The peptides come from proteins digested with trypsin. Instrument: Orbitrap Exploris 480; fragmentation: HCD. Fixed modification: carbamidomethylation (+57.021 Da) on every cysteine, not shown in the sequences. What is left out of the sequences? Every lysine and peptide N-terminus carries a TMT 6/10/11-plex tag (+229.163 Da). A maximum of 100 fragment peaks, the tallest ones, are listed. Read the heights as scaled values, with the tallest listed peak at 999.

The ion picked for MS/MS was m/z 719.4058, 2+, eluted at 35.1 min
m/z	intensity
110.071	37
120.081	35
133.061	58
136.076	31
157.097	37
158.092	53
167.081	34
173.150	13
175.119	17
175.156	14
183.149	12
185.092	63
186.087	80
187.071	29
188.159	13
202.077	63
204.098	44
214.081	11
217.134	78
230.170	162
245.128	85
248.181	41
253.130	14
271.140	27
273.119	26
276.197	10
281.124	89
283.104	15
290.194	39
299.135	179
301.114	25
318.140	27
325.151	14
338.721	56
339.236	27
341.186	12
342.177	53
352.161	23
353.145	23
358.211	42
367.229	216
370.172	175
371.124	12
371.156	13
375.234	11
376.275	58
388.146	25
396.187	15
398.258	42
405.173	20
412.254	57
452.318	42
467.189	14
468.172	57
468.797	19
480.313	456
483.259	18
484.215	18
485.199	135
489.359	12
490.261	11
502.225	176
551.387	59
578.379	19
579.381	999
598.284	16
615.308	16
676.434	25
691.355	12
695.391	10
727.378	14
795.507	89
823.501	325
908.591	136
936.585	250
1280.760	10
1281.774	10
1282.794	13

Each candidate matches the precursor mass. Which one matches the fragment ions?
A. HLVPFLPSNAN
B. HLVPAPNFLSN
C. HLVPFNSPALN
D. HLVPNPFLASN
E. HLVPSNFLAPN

A.

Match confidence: 0.99
Peaks accounted for: 110.071 -> imm. H; 120.081 -> imm. F; 133.061 -> y1; 157.097 -> internal PS-CO; 167.081 -> internal PS-H2O; 185.092 -> internal PS; 186.087 -> y2-H2O; 187.071 -> y2-NH3; 204.098 -> y2; 217.134 -> internal PF-CO; 230.170 -> cleaved tag; 245.128 -> internal PF; 273.119 -> internal SNA; 281.124 -> internal PSN-H2O; 299.135 -> internal PSN; 301.114 -> y3-NH3; 318.140 -> y3; 339.236 -> a1; 358.211 -> internal PFL; 367.229 -> b1; 370.172 -> internal PSNA; 388.146 -> y4-NH3; 405.173 -> y4; 412.254 -> b5++; 452.318 -> a2; 468.797 -> b6++; 480.313 -> b2; 484.215 -> y5-H2O; 485.199 -> y5-NH3; 502.225 -> y5; 551.387 -> a3; 579.381 -> b3; 598.284 -> y6-NH3; 615.308 -> y6; 676.434 -> b4; 795.507 -> a5; 823.501 -> b5; 908.591 -> a6; 936.585 -> b6